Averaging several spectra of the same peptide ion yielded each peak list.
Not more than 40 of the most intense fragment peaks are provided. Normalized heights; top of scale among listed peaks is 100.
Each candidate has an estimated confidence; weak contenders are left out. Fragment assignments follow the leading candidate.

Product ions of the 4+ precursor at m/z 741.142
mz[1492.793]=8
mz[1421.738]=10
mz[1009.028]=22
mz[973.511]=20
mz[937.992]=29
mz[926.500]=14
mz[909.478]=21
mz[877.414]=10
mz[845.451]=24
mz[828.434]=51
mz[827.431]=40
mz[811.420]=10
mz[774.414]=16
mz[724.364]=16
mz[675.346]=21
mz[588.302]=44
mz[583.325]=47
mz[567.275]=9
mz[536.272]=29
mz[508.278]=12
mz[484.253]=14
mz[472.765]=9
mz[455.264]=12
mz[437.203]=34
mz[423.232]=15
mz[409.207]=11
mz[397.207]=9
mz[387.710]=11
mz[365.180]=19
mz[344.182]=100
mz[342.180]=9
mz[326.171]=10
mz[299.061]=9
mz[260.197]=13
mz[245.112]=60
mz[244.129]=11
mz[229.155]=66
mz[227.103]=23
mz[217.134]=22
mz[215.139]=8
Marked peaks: 827.431 b10-H2O, 845.451 b10, 675.346 b8, 774.414 b9, 926.500 b11-H2O, 260.197 y2
Top candidate: FGVSAAAAVAVAAGPVEAAEEKTEF[Deamidated]DVILK (uncertain)

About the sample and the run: Material from Escherichia coli was analysed. The experiment used HCD for fragmentation.